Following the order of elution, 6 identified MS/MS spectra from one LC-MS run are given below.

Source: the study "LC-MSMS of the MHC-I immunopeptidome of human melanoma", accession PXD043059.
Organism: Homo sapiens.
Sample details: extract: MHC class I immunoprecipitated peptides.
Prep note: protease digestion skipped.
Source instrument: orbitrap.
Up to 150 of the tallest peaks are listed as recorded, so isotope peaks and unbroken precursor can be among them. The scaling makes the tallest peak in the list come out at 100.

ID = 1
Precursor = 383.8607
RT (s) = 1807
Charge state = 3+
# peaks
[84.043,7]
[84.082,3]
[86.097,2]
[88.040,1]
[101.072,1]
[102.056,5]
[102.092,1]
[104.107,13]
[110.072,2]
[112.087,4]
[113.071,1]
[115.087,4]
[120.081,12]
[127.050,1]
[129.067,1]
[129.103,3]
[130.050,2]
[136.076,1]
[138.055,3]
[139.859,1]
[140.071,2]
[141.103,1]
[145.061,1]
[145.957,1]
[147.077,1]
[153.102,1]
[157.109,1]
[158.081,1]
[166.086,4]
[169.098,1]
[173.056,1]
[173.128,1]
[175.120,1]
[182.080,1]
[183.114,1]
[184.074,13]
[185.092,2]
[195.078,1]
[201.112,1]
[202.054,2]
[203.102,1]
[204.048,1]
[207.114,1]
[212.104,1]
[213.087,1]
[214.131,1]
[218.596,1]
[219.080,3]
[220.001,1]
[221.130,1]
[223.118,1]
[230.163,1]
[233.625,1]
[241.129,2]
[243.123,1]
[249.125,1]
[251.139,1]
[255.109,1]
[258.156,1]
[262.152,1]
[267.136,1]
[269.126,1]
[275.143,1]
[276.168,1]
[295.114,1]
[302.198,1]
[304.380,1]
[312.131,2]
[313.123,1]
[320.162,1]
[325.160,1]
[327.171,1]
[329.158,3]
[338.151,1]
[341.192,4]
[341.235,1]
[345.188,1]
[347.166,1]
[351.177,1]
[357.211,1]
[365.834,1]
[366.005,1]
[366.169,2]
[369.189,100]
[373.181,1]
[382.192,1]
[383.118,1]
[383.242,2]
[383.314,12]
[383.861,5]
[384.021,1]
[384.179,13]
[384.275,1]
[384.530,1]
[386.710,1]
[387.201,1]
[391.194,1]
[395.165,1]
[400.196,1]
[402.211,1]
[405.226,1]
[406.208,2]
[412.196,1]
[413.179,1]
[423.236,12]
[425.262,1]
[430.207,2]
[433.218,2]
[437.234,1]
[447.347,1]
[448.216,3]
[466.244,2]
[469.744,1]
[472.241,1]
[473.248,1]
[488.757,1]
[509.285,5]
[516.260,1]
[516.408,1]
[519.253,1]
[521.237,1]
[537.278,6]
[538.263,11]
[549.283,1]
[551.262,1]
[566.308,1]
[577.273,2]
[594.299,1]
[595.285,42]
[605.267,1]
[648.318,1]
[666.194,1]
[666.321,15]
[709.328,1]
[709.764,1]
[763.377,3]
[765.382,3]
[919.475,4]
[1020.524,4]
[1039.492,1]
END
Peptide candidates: {"ETRPAGDRTF": "high"}
Error: +2.5 ppm
Bonds covered: 9 of 9
Peak identities:
84.043 E-H2O immonium
88.040 D immonium
101.072 int AG-CO
102.056 a1
112.087 R-NH3 immonium
120.081 F immonium
129.067 int AG
141.103 int PA-CO
145.061 int GD-CO
166.086 y1
169.098 int PA
173.056 int GD
203.102 a2
213.087 b2-H2O
230.163 int TR-CO
233.625 b4-H2O++
249.125 y2-H2O
258.156 int TR
267.136 y2
329.158 int GDR
369.189 b3-H2O
373.181 int DRT
382.192 y7++
383.861 precursor+++
387.201 b3
400.196 int AGDR
405.226 y3-H2O
406.208 y3-NH3
423.236 y3
430.207 int GDRT
433.218 b8-H2O++
466.244 b4-H2O
521.237 y4-NH3
537.278 b5-H2O
538.263 y4
577.273 y5-H2O
594.299 b6-H2O
595.285 y5
648.318 y6-H2O
666.321 y6
709.328 b7-H2O
763.377 y7
919.475 y8
1020.524 y9

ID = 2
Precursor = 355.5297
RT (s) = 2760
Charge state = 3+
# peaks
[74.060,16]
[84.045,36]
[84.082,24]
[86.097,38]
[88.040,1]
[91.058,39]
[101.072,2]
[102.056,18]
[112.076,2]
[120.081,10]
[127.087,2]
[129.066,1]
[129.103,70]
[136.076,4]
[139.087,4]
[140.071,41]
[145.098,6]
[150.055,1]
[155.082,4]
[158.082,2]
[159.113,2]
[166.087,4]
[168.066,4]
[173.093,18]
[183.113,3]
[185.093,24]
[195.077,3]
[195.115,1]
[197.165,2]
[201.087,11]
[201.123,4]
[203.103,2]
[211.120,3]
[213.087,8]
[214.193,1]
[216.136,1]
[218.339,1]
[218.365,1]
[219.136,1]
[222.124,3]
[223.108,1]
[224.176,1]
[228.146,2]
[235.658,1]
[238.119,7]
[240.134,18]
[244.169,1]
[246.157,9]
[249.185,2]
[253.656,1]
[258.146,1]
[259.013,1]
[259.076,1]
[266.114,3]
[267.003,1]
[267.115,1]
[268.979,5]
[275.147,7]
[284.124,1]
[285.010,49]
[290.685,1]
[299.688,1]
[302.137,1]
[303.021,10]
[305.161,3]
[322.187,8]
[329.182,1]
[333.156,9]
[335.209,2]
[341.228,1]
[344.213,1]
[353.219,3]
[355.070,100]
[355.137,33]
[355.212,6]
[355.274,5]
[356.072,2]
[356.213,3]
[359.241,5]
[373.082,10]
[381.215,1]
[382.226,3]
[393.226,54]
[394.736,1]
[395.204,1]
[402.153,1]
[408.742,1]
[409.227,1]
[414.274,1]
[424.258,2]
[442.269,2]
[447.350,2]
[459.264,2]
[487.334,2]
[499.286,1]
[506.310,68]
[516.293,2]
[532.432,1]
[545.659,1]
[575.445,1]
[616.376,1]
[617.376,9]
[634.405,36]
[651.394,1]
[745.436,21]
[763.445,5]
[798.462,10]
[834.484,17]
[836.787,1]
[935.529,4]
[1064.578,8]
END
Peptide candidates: {"ETAEKLARF": "high"}
Error: +1.0 ppm
Bonds covered: 8 of 8
Peak identities:
74.060 T immonium
84.045 E-H2O immonium
84.082 K-NH3 immonium
86.097 L/I immonium
102.056 a1
120.081 F immonium
166.087 y1
203.103 a2
213.087 b2-H2O
253.656 y4++
284.124 b3-H2O
302.137 b3
305.161 y2-NH3
322.187 y2
329.182 int AEK
341.228 int LAR
382.226 y6++
393.226 y3
408.742 y7-H2O++
409.227 y7-NH3++
442.269 int AEKL
459.264 y8-H2O++
506.310 y4
617.376 y5-NH3
634.405 y5
745.436 y6-H2O
763.445 y6
834.484 y7
935.529 y8
1064.578 precursor

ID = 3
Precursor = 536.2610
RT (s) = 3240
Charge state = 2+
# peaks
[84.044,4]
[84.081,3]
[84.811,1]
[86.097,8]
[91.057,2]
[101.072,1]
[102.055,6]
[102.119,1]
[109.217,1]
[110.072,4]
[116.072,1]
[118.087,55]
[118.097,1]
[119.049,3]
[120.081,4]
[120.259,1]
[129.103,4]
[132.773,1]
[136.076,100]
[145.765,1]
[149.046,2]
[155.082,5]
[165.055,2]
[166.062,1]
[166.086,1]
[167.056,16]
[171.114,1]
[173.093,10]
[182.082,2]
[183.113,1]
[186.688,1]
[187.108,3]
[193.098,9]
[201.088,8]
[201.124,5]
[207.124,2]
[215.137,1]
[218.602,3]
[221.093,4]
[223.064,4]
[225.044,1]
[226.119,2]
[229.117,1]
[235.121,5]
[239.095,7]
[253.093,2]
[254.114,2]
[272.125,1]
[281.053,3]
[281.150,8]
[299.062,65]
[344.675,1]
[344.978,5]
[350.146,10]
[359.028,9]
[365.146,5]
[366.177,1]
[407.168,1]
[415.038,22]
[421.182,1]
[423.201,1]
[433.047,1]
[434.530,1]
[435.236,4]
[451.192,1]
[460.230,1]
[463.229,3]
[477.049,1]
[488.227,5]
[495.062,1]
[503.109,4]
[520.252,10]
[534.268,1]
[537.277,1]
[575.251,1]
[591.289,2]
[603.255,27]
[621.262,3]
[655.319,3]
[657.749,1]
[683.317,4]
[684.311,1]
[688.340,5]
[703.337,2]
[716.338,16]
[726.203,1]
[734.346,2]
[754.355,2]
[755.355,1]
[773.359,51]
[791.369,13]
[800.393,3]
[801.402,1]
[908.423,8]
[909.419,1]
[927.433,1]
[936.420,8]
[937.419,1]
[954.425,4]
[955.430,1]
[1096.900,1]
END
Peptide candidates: {"EAAPHDIGYV": "high"}
Error: +3.9 ppm
Bonds covered: 7 of 9
Peak identities:
84.044 E-H2O immonium
86.097 L/I immonium
102.055 a1
110.072 H immonium
118.087 y1
136.076 Y immonium
171.114 int IG
173.093 a2
193.098 int GY-CO
201.088 b2
201.124 int DI-CO
207.124 int PH-CO
221.093 int GY
229.117 int DI
235.121 int PH
253.093 int HD
254.114 b3-H2O
272.125 b3
281.150 y2
350.146 int PHD
366.177 int HDI
421.182 int APHD
423.201 int HDIG
463.229 int PHDI
488.227 b5-H2O
520.252 int PHDIG
603.255 b6-H2O
621.262 b6
683.317 int PHDIGY
703.337 y6
716.338 b7-H2O
734.346 b7
773.359 b8-H2O
791.369 b8
800.393 y7
801.402 y7 M+1
936.420 b9-H2O
937.419 b9-H2O M+1
954.425 b9
955.430 b9 M+1

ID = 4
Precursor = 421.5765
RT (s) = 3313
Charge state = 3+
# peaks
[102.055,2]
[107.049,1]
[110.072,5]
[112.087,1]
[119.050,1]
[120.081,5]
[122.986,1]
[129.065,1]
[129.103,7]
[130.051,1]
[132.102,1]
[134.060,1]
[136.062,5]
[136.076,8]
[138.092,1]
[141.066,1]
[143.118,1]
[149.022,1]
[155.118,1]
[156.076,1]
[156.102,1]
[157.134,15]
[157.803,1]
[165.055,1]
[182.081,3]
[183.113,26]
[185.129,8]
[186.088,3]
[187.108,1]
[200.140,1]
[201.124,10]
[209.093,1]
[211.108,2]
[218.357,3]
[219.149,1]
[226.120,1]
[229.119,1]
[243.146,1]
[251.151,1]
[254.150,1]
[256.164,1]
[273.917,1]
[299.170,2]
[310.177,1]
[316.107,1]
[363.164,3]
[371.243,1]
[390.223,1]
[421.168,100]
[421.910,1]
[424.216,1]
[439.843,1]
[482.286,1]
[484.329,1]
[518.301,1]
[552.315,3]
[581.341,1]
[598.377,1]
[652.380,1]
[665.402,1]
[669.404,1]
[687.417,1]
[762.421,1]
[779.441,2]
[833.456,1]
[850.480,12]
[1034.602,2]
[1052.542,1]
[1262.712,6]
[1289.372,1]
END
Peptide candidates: {"EVALANLKNKY": "high"}
Error: +3.7 ppm
Bonds covered: 9 of 10
Peak identities:
102.055 a1
136.076 Y immonium
182.081 y1
201.124 a2
211.108 b2-H2O
229.119 b2
256.164 int ALA
299.170 int LAN
310.177 y2
371.243 int KNK
390.223 y6++
424.216 y3
482.286 y8++
552.315 y4
665.402 y5
762.421 y6-NH3
779.441 y6
833.456 y7-NH3
850.480 y7
1034.602 y9
1262.712 precursor

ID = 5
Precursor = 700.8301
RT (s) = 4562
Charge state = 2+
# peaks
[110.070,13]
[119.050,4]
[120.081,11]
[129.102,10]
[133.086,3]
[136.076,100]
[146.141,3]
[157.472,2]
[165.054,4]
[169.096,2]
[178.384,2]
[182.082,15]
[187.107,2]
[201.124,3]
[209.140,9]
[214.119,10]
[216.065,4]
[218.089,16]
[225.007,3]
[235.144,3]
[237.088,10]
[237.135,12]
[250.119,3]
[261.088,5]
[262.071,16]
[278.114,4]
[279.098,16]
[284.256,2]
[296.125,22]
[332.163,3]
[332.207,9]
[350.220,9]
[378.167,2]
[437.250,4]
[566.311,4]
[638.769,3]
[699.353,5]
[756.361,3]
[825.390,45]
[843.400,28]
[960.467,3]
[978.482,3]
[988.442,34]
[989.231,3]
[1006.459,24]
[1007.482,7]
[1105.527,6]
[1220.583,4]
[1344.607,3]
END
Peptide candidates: {"HVISFDGSYVNY": "high"}
Error: +3.4 ppm
Bonds covered: 8 of 11
Peak identities:
110.070 H immonium
120.081 F immonium
136.076 Y immonium
182.082 y1
201.124 int IS
209.140 a2
214.119 int VN
237.135 b2
278.114 y2-H2O
279.098 y2-NH3
296.125 y2
332.207 b3-H2O
350.220 b3
378.167 y3-NH3
437.250 b4
566.311 b5-H2O
756.361 b7
825.390 b8-H2O
843.400 b8
988.442 b9-H2O
1006.459 b9
1105.527 b10

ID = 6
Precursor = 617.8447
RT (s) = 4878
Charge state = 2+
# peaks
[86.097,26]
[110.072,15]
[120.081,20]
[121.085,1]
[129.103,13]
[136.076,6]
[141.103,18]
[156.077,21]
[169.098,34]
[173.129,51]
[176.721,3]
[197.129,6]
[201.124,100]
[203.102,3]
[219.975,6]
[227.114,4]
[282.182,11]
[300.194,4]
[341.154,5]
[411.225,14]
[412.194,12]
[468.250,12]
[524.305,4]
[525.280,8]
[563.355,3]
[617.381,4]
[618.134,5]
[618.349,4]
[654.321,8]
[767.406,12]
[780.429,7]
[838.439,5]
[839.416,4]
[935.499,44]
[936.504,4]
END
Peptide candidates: {"SIVPALEIANAH": "high"}
Error: +2.5 ppm
Bonds covered: 10 of 11
Peak identities:
86.097 L/I immonium
110.072 H immonium
141.103 int PA-CO
156.077 y1
169.098 int PA
173.129 a2
197.129 int VP
201.124 b2
227.114 y2
282.182 b3-H2O
300.194 b3
341.154 y3
411.225 int PALE
412.194 y4
468.250 y9++
524.305 int PALEI
525.280 y5
563.355 b6-H2O
654.321 y6
767.406 y7
838.439 y8
935.499 y9
936.504 y9 M+1